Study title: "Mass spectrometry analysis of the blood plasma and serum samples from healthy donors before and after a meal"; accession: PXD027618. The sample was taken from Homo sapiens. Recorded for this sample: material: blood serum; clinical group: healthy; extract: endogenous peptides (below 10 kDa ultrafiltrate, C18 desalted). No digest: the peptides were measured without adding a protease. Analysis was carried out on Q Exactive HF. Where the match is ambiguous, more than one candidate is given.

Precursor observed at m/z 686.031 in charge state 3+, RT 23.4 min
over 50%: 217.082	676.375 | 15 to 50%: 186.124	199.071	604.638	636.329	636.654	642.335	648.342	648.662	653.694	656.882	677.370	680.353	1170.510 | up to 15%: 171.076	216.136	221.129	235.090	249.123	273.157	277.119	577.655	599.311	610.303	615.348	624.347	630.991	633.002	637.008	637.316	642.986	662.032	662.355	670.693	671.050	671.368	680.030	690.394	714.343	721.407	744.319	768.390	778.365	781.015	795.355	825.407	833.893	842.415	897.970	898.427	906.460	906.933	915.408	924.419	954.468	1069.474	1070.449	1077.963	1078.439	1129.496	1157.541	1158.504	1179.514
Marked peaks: {"656.882": "y(10)++", "721.407": "y(11)++ +E", "662.355": "y(15)+++", "744.319": "b(6)+", "778.365": "b(12)++", "842.415": "b(13)++ +Q", "906.460": "b(14)++ +K", "833.893": "b(13)-NH3++", "954.468": "b(15)-NH3++", "680.030": "p-H2O+++", "680.353": "p-NH3+++"}
Proposed peptide: AREEEEQRRIEEQKLL
Probability correct: 90%
Alternative assignments: none
PTMs: none
Molecular formula: C85H146N28O31
Backbone bonds with an ion: 6 of 15
Organism: Homo sapiens
Residues the ladder does not order: R2-E5, Q7-E12